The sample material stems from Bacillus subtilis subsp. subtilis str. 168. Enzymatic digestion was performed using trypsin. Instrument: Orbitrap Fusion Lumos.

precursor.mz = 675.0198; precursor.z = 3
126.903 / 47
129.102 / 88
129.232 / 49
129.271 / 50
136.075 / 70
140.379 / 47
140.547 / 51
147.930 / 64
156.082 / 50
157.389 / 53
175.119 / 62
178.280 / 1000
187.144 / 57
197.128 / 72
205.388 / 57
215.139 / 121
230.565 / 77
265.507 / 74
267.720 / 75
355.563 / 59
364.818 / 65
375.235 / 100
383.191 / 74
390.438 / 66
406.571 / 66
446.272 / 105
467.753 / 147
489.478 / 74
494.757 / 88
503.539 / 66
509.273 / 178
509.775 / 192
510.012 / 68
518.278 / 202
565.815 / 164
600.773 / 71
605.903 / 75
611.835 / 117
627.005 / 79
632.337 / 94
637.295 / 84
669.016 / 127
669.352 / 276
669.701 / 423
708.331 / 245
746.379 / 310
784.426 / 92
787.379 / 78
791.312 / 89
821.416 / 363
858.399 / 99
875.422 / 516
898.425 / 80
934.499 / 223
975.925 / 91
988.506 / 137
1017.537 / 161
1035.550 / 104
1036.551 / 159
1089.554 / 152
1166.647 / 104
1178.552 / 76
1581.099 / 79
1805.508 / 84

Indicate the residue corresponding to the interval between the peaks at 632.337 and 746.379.
It works out to 114.042, which fits asparagine (N) (residue mass 114.043).

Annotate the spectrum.
136.075 → imm. Y
175.119 → y1
187.144 → int LT-CO
197.128 → int LT-H2O
215.139 → int LT
375.235 → y3
446.272 → y4
467.753 → b8++
494.757 → y9++
509.273 → b9-H2O++
509.775 → b9-H2O++ isotope
518.278 → b9++
565.815 → b10-H2O++
632.337 → y6
637.295 → b5
669.016 → precursor-H2O+++
669.352 → precursor-H2O+++ isotope
708.331 → b6
746.379 → y7
821.416 → b7
858.399 → y8-NH3
875.422 → y8
934.499 → b8
988.506 → y9
1017.537 → b9-H2O
1035.550 → b9
1089.554 → y10

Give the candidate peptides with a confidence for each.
{"RTESYAILTLENDAATVR": 0.99}

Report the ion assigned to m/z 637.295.
It is b5 at m/z 637.295: the first 5 residues (RTESY), charge 1+.

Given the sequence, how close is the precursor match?
Using the theoretical m/z of 675.0200, one obtains an error of -0.3 ppm.